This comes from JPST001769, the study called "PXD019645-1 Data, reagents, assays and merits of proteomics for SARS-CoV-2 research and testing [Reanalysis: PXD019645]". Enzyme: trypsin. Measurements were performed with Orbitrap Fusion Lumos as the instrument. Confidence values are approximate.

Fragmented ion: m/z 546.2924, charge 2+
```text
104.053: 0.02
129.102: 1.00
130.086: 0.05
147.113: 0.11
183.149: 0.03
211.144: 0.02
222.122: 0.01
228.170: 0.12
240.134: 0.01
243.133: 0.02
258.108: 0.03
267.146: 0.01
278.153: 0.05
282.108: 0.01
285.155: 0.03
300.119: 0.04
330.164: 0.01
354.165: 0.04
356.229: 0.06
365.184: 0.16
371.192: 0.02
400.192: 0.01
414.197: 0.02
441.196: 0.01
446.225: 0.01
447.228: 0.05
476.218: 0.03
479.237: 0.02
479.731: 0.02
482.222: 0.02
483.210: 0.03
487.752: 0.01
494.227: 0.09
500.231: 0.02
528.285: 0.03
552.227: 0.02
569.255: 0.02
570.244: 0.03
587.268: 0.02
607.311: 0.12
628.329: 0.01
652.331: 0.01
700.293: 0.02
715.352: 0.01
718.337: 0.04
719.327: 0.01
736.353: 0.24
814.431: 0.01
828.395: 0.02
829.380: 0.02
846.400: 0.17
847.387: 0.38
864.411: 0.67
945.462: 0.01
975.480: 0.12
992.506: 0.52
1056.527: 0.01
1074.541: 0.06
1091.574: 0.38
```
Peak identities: 129.102 (y1-H2O+) | 864.411 (y7+) | 992.506 (y8+) | 1091.574 (precursor+) | 847.387 (y7-NH3+) | 736.353 (y6+) | 846.400 (y7-H2O+) | 365.184 (y3+) | 228.170 (b2+) | 975.480 (y8-NH3+) | 607.311 (y5+) | 147.113 (y1+) | 494.227 (y4+) | 356.229 (b3+) | 130.086 (y1-NH3+) | 278.153 (y2+) | 718.337 (y6-H2O+) | 258.108 (internal QE) | 476.218 (y4-H2O+) | 500.231 (internal QELE) | 243.133 (internal EL) | 211.144 (b2-NH3+) | 371.192 (internal QEL) | 104.053 (imm(M)) | 330.164 (internal LES) | 487.752 (y8-H2O++) | 945.462 (b8+) | 719.327 (y6-NH3+) | 814.431 (b7+)
ID: VKQELESMK (prob. 0.99)
Formula: C46H82N12O16S
Calculated mass: 1090.5692 Da
Matched intensity: 87%
Cleavages seen: 8 of 8
Residues whose order the peaks leave open: none